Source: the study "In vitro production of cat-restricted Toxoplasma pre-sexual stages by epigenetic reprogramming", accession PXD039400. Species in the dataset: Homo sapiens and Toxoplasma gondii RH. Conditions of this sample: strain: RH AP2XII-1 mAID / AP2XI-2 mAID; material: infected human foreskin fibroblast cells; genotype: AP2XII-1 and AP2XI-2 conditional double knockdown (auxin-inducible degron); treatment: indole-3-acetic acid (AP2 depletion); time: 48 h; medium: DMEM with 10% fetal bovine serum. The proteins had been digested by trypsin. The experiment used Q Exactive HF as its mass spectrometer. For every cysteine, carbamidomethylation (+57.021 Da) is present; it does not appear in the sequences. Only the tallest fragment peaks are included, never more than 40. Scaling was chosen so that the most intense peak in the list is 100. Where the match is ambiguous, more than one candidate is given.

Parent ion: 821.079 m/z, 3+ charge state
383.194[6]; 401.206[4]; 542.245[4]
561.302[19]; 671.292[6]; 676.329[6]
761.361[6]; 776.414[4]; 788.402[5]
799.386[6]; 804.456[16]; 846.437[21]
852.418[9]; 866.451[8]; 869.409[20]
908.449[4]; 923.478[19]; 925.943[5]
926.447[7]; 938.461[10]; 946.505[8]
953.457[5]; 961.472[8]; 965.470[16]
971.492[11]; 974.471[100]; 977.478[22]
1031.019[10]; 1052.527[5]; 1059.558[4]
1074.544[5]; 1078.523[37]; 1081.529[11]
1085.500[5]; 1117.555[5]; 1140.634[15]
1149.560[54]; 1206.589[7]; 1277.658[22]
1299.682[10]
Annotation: b4-H2O at 383.194 | b4 at 401.206 | internal-PLTDD at 542.245 | y5 at 561.302 | internal-PLTDDE at 671.292 | y6 at 676.329 | y14^2 at 761.361 | b15-H2O^2 at 799.386 | y8 at 846.437 | y16^2 at 869.409 | y17^2 at 925.943 | y17^2 iso1 at 926.447 | y18-H2O^2 at 965.470 | y18^2 at 974.471 | y9 at 977.478 | y19^2 at 1031.019 | y10 at 1078.523 | y20^2 at 1081.529 | y11 at 1149.560 | y12 at 1277.658
Putative peptide: GLETLPLTDDEKATMGLDGLSER, 0.99
Modified residues: none
Monoisotopic mass: 2460.2054 Da
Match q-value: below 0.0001
Source protein: Fructose-bisphosphate aldolase 1 (ald-1, Q8I8I2)
Species: Toxoplasma gondii
Measured neutral mass: 2460.215 Da
Order taken from the database: G1-E3, T8-D9, D10-E11, G16-L17, G19-R23